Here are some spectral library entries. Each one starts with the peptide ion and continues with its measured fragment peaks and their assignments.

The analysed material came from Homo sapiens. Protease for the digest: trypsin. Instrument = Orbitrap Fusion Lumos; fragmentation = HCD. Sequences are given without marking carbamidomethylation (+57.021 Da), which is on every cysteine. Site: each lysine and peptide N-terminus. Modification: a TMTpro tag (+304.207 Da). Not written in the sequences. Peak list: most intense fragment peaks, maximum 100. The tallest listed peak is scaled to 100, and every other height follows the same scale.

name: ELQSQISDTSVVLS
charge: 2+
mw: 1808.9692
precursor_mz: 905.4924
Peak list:
159.11 <2.3> = int. SV-CO;
171.08 <3.2>;
171.15 <1.6>;
178.41 <23.3>;
178.41 <4.1>;
185.16 <9.4> = int. VL-CO;
187.11 <2.4> = int. SV;
198.09 <1.6> = int. QS-H2O;
201.12 <3.6> = y2-H2O;
203.07 <4.3> = int. SD;
213.16 <6.7> = int. VL;
216.10 <10.5> = int. QS;
217.08 <4.5> = int. DT;
219.13 <5.0> = y2;
242.15 <2.0> = int. LQ;
268.09 <6.2>;
270.14 <3.4>;
274.17 <1.8>;
284.16 <2.0>;
286.10 <7.6> = int. SDT-H2O;
286.18 <2.3> = int. SVV;
298.14 <2.4> = int. ISD-H2O;
300.19 <2.4> = y3-H2O;
304.11 <8.8> = int. SDT;
305.21 <1.7> = cleaved tag;
316.15 <2.5> = int. ISD;
324.21 <1.9>;
329.11 <2.5>;
329.18 <3.3> = int. LQS;
337.11 <2.4>;
338.20 <28.0>;
355.12 <11.0>;
372.71 <10.9>;
373.14 <5.3>;
381.23 <7.9>;
381.72 <10.9>;
385.17 <2.1>;
387.22 <1.6> = int. TSVV;
390.23 <8.4>;
399.19 <3.3>;
407.17 <2.3>;
428.23 <1.9>;
434.26 <14.1> = b1;
436.74 <31.2>;
444.21 <3.4> = int. QISD;
445.75 <24.7>;
454.19 <1.9>;
468.21 <1.9>;
472.20 <5.1>;
486.22 <1.5>;
488.29 <3.7>;
493.29 <2.8>;
502.29 <50.3>;
513.23 <2.0>;
536.80 <3.8>;
537.30 <1.8>;
545.81 <20.3>;
547.34 <18.3> = b2;
564.37 <2.0>;
594.31 <3.8>;
596.27 <2.0>;
635.83 <3.5>;
644.84 <5.0>;
647.41 <2.3> = a3;
653.84 <19.9>;
666.34 <1.6>;
670.35 <2.7>;
674.36 <1.9>;
675.40 <53.3> = b3;
679.35 <12.7>;
688.35 <14.3>;
714.89 <2.2>;
728.88 <2.5>;
734.44 <1.6> = a4;
737.89 <3.1>;
744.42 <3.6> = b4-H2O;
762.43 <19.9> = b4;
779.46 <2.9>;
862.50 <5.6> = a5;
872.48 <12.5> = b5-H2O;
889.49 <2.7>;
890.49 <100.0> = b5;
975.58 <3.6> = a6;
986.55 <1.7> = b6-NH3;
1002.57 <1.7>;
1003.57 <66.8> = b6;
1072.59 <2.6> = b7-H2O;
1090.61 <16.1> = b7;
1187.62 <1.8> = b8-H2O;
1205.63 <15.7> = b8;
1272.66 <4.4>;
1306.68 <4.5> = b9;
1357.69 <4.2>;
1375.70 <25.9> = b10-H2O;
1393.71 <5.4> = b10;
1474.77 <4.9> = b11-H2O;
1492.78 <3.7> = b11;
1647.96 <1.8>;
1648.95 <2.4>;
1649.96 <4.9>
Certainty: very high, 99%

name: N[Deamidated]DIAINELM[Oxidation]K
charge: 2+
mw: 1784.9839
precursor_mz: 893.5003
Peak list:
120.08 <1.2>;
173.15 <1.2>;
178.41 <51.8>;
178.41 <26.3>;
179.17 <1.4>;
183.74 <1.1>;
199.79 <1.3>;
206.04 <1.1>;
217.28 <1.1>;
230.17 <10.5>;
232.18 <2.0>;
233.18 <4.2>;
239.51 <1.1>;
276.22 <2.3>;
299.31 <1.1>;
305.21 <10.5> = cleaved tag;
323.22 <3.0>;
348.26 <3.6>;
376.29 <2.0>;
388.29 <2.7>;
392.25 <1.3> = a1;
420.24 <38.0> = b1;
440.25 <1.2>;
451.32 <20.9> = y1;
497.82 <1.1>;
534.36 <13.1> = y2-CH4SO;
535.27 <18.8> = b2;
598.36 <4.6> = y2;
604.40 <1.2>;
609.39 <2.2>;
639.06 <1.2>;
647.44 <7.5> = y3-CH4SO;
648.35 <8.6> = b3;
652.50 <1.2>;
677.38 <1.3>;
691.40 <1.7> = a4;
711.44 <4.8> = y3;
719.39 <17.7> = b4;
776.48 <5.1> = y4-CH4SO;
790.46 <1.3>;
804.47 <4.8> = a5;
818.49 <1.2>;
826.46 <3.3>;
831.48 <1.4>;
832.47 <15.8> = b5;
840.48 <2.8> = y4;
852.50 <4.3>;
861.50 <100.0> = precursor-CH4SO^2;
870.49 <1.3>;
884.50 <2.2> = precursor-H2O^2;
884.98 <3.2> = precursor-NH3^2;
885.99 <4.1>;
890.53 <11.0> = y5-CH4SO;
918.52 <1.9> = a6;
929.63 <2.0>;
936.51 <1.5> = y5-H2O;
946.52 <6.5> = b6;
954.53 <10.1> = y5;
1003.61 <6.1> = y6-CH4SO;
1007.87 <1.3>;
1047.56 <3.1> = a7;
1067.61 <2.8> = y6;
1074.65 <5.7> = y7-CH4SO;
1075.56 <14.4> = b7;
1078.95 <2.6>;
1138.64 <3.7> = y7;
1160.64 <1.9> = a8;
1187.73 <6.4> = y8-CH4SO;
1188.64 <12.7> = b8;
1211.64 <1.6>;
1251.73 <3.2> = y8;
1271.68 <5.9> = b9-CH4SO;
1289.69 <2.1>;
1302.76 <17.8> = y9-CH4SO;
1332.69 <2.3>;
1335.68 <2.5> = b9;
1348.75 <1.3> = y9-H2O;
1366.76 <9.7> = y9;
1417.79 <4.4>;
1440.91 <1.4>;
1481.78 <2.6>;
1489.82 <2.1>;
1492.83 <4.0>;
1543.84 <3.4>;
1547.83 <2.0>;
1549.86 <2.6>;
1556.83 <1.6>;
1559.86 <3.5>;
1560.86 <16.5>;
1564.86 <9.9>;
1565.87 <12.8>;
1566.87 <20.3>;
1590.86 <1.3>;
1606.83 <1.5>;
1607.83 <2.0>;
1612.85 <1.2>;
1624.86 <6.7>;
1625.86 <12.0>;
1628.87 <5.2>;
1630.87 <10.2>
Certainty: very high, 99%

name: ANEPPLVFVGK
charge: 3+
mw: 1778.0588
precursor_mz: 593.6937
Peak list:
110.07 <1.2>;
120.08 <19.1> = F immonium;
178.41 <21.4>;
183.15 <3.7> = int. PL-CO;
211.14 <2.0> = int. PL;
219.15 <13.9> = int. VF-CO;
227.10 <1.1> = int. EP;
230.17 <4.4>;
233.18 <1.6>;
246.08 <3.9>;
247.14 <4.7> = int. VF;
280.20 <6.2>;
301.66 <1.7>;
305.21 <3.9> = cleaved tag;
308.20 <6.5> = int. PPL;
310.17 <9.3>;
310.21 <1.7> = int. PLV;
323.23 <1.1>;
335.70 <5.6>;
349.69 <2.0>;
350.19 <3.0>;
358.20 <1.2>;
358.70 <51.8>;
361.10 <1.5>;
376.25 <4.5> = b1;
379.27 <2.5>;
388.29 <1.5>;
398.22 <1.2>;
398.71 <1.0>;
407.23 <22.6>;
407.27 <4.7> = int. PPLV;
433.27 <1.2>;
449.77 <3.4>;
451.32 <16.6> = y1;
463.77 <4.5>;
490.30 <11.5> = b2;
507.34 <1.9>;
508.34 <86.4> = y2;
513.30 <1.8>;
532.34 <1.1> = y7^2;
554.33 <1.0> = int. PPLVF;
580.87 <1.1> = y8^2;
581.37 <1.3> = y8^2 M+1;
591.34 <5.4> = a3;
598.39 <4.0>;
601.33 <1.0> = b3-H2O;
607.41 <28.2> = y3;
618.33 <2.0>;
619.34 <100.0> = b3;
713.42 <2.7>;
716.39 <13.4> = b4;
754.48 <21.1> = y4;
813.44 <1.0> = b5;
853.55 <5.8> = y5;
898.53 <4.7> = a6;
909.51 <1.1>;
926.53 <26.8> = b6;
966.63 <1.0> = y6;
997.60 <1.5> = a7;
1025.59 <11.3> = b7;
1172.66 <1.2> = b8;
1173.66 <1.5> = b8 M+1
Certainty: very high, 99%

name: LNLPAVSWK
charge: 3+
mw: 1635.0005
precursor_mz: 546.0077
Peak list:
115.05 <1.7>;
120.08 <1.5>;
141.10 <7.8> = int. PA-CO;
159.09 <1.5>;
159.09 <26.4> = W immonium;
159.11 <1.6> = int. VS-CO;
159.29 <1.2>;
169.10 <12.8> = int. PA;
170.06 <2.9>;
178.41 <63.0>;
178.41 <13.0>;
183.15 <2.1> = int. LP-CO;
187.09 <3.8>;
187.11 <3.4> = int. VS;
188.07 <1.8>;
199.79 <1.7>;
211.14 <1.6> = int. LP;
216.02 <1.6>;
229.15 <13.8>;
230.17 <5.0>;
233.18 <1.4>;
245.10 <5.3>;
246.12 <12.1> = int. SW-CO;
258.14 <1.4> = int. AVS;
268.17 <4.7> = int. PAV;
274.12 <7.2> = int. SW;
282.18 <1.4> = int. LPA;
287.70 <1.4>;
292.69 <2.0>;
305.21 <5.5> = cleaved tag;
310.69 <14.0> = y2-NH3^2;
312.07 <1.2>;
319.20 <2.9> = y2^2;
323.22 <9.4>;
337.19 <5.3>;
351.94 <1.3>;
355.20 <3.0> = int. PAVS;
366.75 <1.9>;
371.74 <8.2>;
388.29 <1.4>;
390.30 <3.2> = a1;
407.26 <2.1>;
416.31 <1.4>;
418.30 <15.3> = b1;
435.33 <1.6>;
450.32 <4.0>;
451.32 <78.1> = y1;
452.28 <1.3>;
473.25 <1.3>;
487.29 <2.0> = y6-H2O^2;
487.32 <4.1>;
496.30 <1.7> = y6^2;
504.35 <2.1> = a2;
505.33 <8.7>;
513.83 <2.8>;
523.36 <1.8>;
525.30 <1.3>;
531.34 <2.7>;
532.34 <58.3> = b2;
550.39 <1.8>;
590.42 <2.1>;
600.40 <2.0>;
617.43 <15.4> = a3;
618.42 <14.0>;
620.37 <1.2> = y2-NH3;
637.40 <35.9> = y2;
644.42 <3.6>;
645.38 <2.3>;
645.43 <100.0> = b3;
680.40 <1.5>;
691.39 <1.5>;
706.42 <2.6> = y3-H2O;
723.43 <2.4>;
724.43 <43.7> = y3;
742.48 <4.1> = b4;
770.51 <2.5>;
785.52 <5.6> = a5;
796.49 <2.4> = b5-NH3;
798.50 <2.5>;
805.49 <1.2> = y4-H2O;
812.51 <2.6>;
813.52 <44.6> = b5;
820.44 <1.6>;
823.50 <9.5> = y4;
846.48 <1.9>;
862.50 <3.9>;
868.73 <1.3>;
884.59 <2.6> = a6;
894.54 <5.1> = y5;
912.58 <7.1> = b6;
929.72 <2.9>;
949.59 <1.3>;
981.60 <8.5> = b7-H2O;
991.59 <3.0> = y6;
999.62 <3.5> = b7;
1432.85 <1.8>;
1435.07 <1.3>;
1444.14 <1.8>;
1505.97 <1.4>;
1550.29 <1.6>
Certainty: very high, 99%

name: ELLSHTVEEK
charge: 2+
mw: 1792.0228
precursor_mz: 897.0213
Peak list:
124.41 <1.0>;
136.97 <1.2>;
159.04 <1.1>;
175.12 <1.3>;
177.39 <1.0>;
178.41 <100.0>;
178.41 <25.1>;
183.65 <1.1>;
196.79 <1.2>;
198.38 <1.1>;
199.79 <1.5>;
200.72 <1.0>;
207.65 <1.4>;
219.36 <1.5>;
219.98 <1.3>;
229.35 <1.1>;
230.17 <6.2>;
232.18 <1.2>;
233.18 <1.4>;
262.10 <1.5>;
286.99 <1.2>;
305.21 <1.9> = cleaved tag;
315.51 <1.3>;
334.06 <1.1>;
376.25 <2.1>;
378.30 <1.4>;
406.26 <1.7> = a1;
409.02 <1.3>;
417.98 <1.2>;
434.26 <7.4> = b1;
435.89 <1.3>;
445.52 <1.2>;
451.32 <8.0> = y1;
483.96 <1.4>;
496.80 <1.5>;
547.34 <6.8> = b2;
580.36 <4.2> = y2;
602.42 <2.5>;
660.42 <7.8> = b3;
673.46 <3.4>;
709.40 <6.1> = y3;
729.34 <1.4>;
735.53 <1.4>;
747.46 <6.6> = b4;
808.47 <5.4> = y4;
828.57 <1.2>;
829.40 <1.4>;
864.99 <3.2>;
865.47 <1.9>;
884.52 <4.9> = b5;
888.01 <5.0> = precursor-H2O^2;
909.52 <7.0> = y5;
929.40 <2.5>;
972.25 <1.5>;
985.56 <4.0> = b6;
1031.58 <1.6>;
1046.58 <3.1> = y6;
1066.62 <1.8> = b7-H2O;
1084.63 <2.2> = b7;
1133.61 <7.6> = y7;
1213.67 <4.6> = b8;
1236.89 <1.3>;
1246.70 <2.4> = y8;
1255.37 <1.5>;
1286.61 <2.2>;
1314.72 <1.3> = a9;
1342.71 <3.7> = b9;
1359.78 <3.2> = y9;
1387.65 <1.8>;
1505.50 <1.6>;
1563.86 <2.4>;
1615.87 <1.9>;
1617.88 <1.8>;
1619.89 <1.9>;
1630.91 <3.1>;
1631.75 <2.2>;
1631.80 <1.7>;
1631.90 <9.5>;
1632.78 <1.7>;
1632.89 <11.4>;
1635.90 <5.7>;
1636.78 <3.3>;
1636.91 <7.8>;
1637.91 <11.9>;
1638.77 <2.3>
Certainty: very high, 99%